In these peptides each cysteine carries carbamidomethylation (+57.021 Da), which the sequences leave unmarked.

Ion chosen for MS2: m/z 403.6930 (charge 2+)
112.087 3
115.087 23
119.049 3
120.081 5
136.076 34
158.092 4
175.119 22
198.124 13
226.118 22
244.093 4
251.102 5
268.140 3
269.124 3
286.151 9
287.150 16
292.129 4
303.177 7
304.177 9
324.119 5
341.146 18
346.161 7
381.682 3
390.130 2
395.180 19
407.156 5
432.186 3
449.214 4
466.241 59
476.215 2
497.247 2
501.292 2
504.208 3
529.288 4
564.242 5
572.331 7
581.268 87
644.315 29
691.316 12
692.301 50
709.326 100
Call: PQDYQR (99%)
Mods: none; Formula: C34H51N11O12; Precursor mass error: -0.5 ppm; Backbone bonds with an ion: 5 of 5; Protein: Thiamine-triphosphatase (THTPA, Q9BU02); Position in protein: 203-208; Species: Homo sapiens; Observed mass: 805.371 Da
Fragment ions: y5 at 709.33, y4 at 581.27, y3 at 466.24, y5-NH3 at 692.30, imm. Y at 136.08, b2 at 226.12, y1 at 175.12, precursor-NH3++ at 395.18, b3 at 341.15, a2 at 198.12, y5-H2O at 691.32, y2-NH3 at 286.15, y5-H2O++ at 346.16, y2 at 303.18, y4-NH3 at 564.24, b3-NH3 at 324.12, int QDY at 407.16, y3-NH3 at 449.21, y1-NH3 at 158.09, int YQ at 292.13, int QD at 244.09, imm. R-NH3 at 112.09, b4 at 504.21, a4 at 476.22

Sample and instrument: The sample originates from Homo sapiens. Proteolysis was carried out with trypsin. Fragmentation used: HCD.